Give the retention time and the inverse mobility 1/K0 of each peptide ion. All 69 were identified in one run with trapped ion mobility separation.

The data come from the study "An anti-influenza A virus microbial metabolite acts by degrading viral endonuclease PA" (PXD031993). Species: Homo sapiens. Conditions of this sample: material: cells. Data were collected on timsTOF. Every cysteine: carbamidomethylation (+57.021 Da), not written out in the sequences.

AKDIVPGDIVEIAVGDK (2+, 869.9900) RT 64.8 min; 1/K0 = 1.134
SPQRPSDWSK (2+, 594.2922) RT 9.4 min; 1/K0 = 0.901
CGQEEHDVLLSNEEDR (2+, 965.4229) RT 22.7 min; 1/K0 = 1.122
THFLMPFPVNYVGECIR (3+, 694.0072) RT 77.6 min; 1/K0 = 0.902
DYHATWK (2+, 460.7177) RT 14.6 min; 1/K0 = 0.795
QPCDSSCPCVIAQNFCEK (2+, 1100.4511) RT 43.0 min; 1/K0 = 1.209
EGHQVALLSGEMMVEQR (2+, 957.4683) RT 49.5 min; 1/K0 = 1.157
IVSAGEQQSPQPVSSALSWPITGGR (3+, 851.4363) RT 67.5 min; 1/K0 = 0.974
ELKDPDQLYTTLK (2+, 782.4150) RT 41.6 min; 1/K0 = 1.064
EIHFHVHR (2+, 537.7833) RT 10.0 min; 1/K0 = 0.865
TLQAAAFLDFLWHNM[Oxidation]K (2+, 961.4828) RT 85.5 min; 1/K0 = 1.268
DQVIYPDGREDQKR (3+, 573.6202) RT 13.1 min; 1/K0 = 0.802
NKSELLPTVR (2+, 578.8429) RT 25.6 min; 1/K0 = 0.906
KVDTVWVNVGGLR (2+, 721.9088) RT 50.0 min; 1/K0 = 0.992
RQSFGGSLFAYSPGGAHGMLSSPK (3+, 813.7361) RT 52.1 min; 1/K0 = 1.098
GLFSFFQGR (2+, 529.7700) RT 75.8 min; 1/K0 = 0.850
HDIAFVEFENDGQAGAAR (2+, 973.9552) RT 47.0 min; 1/K0 = 1.160
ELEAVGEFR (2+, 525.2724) RT 12.5 min; 1/K0 = 0.883
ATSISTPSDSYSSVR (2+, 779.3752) RT 25.6 min; 1/K0 = 1.044
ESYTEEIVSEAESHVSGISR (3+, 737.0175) RT 68.5 min; 1/K0 = 0.976
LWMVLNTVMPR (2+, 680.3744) RT 79.9 min; 1/K0 = 0.967
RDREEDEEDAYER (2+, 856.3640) RT 7.8 min; 1/K0 = 1.047
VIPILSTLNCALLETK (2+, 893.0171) RT 87.5 min; 1/K0 = 1.160
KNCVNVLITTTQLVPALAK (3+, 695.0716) RT 71.2 min; 1/K0 = 0.962
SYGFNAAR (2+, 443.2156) RT 19.3 min; 1/K0 = 0.808
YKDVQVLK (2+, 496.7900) RT 15.4 min; 1/K0 = 0.862
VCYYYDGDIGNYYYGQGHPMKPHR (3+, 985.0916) RT 40.8 min; 1/K0 = 1.113
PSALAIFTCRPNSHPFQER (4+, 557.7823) RT 49.8 min; 1/K0 = 0.876
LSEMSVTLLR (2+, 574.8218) RT 54.0 min; 1/K0 = 0.902
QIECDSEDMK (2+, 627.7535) RT 10.9 min; 1/K0 = 0.932
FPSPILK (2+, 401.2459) RT 42.6 min; 1/K0 = 0.774
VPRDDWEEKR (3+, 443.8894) RT 9.2 min; 1/K0 = 0.767
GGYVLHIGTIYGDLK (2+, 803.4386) RT 60.2 min; 1/K0 = 1.124
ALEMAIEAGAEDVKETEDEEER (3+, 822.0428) RT 53.3 min; 1/K0 = 1.084
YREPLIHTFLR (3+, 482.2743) RT 42.0 min; 1/K0 = 0.831
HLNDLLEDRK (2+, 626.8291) RT 20.2 min; 1/K0 = 0.938
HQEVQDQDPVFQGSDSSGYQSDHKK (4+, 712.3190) RT 16.2 min; 1/K0 = 0.918
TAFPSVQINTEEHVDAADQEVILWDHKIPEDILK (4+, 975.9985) RT 77.2 min; 1/K0 = 1.140
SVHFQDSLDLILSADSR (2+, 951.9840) RT 71.8 min; 1/K0 = 1.159
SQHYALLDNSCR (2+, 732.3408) RT 23.1 min; 1/K0 = 0.996
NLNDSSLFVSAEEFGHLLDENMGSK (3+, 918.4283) RT 87.2 min; 1/K0 = 0.976
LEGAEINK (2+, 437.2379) RT 11.6 min; 1/K0 = 0.791
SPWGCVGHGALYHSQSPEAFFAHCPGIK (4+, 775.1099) RT 54.2 min; 1/K0 = 1.017
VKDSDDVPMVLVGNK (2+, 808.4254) RT 41.4 min; 1/K0 = 1.079
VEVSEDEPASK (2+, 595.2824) RT 10.7 min; 1/K0 = 0.885
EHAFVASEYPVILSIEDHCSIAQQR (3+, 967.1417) RT 66.3 min; 1/K0 = 1.035
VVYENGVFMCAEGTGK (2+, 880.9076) RT 45.7 min; 1/K0 = 1.106
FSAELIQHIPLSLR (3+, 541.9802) RT 70.4 min; 1/K0 = 0.855
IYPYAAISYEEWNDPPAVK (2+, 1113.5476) RT 70.5 min; 1/K0 = 1.240
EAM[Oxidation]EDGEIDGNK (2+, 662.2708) RT 8.5 min; 1/K0 = 0.937
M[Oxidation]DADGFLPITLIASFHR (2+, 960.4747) RT 85.9 min; 1/K0 = 1.157
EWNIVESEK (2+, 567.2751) RT 36.5 min; 1/K0 = 0.897
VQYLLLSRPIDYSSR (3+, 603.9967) RT 56.3 min; 1/K0 = 0.842
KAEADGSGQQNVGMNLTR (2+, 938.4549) RT 19.1 min; 1/K0 = 1.101
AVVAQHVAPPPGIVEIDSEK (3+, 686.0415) RT 46.5 min; 1/K0 = 0.890
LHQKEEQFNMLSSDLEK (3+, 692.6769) RT 36.8 min; 1/K0 = 0.883
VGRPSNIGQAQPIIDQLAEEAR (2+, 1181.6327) RT 60.5 min; 1/K0 = 1.299
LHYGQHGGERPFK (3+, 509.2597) RT 8.3 min; 1/K0 = 0.812
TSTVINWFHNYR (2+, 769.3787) RT 53.7 min; 1/K0 = 1.062
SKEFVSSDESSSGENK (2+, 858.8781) RT 8.2 min; 1/K0 = 1.069
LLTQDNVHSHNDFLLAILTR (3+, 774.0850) RT 74.6 min; 1/K0 = 0.987
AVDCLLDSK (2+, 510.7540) RT 28.9 min; 1/K0 = 0.862
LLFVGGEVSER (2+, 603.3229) RT 51.1 min; 1/K0 = 0.946
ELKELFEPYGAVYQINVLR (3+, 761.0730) RT 78.8 min; 1/K0 = 0.937
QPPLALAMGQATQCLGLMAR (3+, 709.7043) RT 82.1 min; 1/K0 = 1.015
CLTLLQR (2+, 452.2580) RT 37.3 min; 1/K0 = 0.818
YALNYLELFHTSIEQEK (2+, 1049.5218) RT 76.2 min; 1/K0 = 1.267
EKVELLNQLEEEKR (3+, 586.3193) RT 36.7 min; 1/K0 = 0.867
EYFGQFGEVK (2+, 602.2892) RT 45.4 min; 1/K0 = 0.932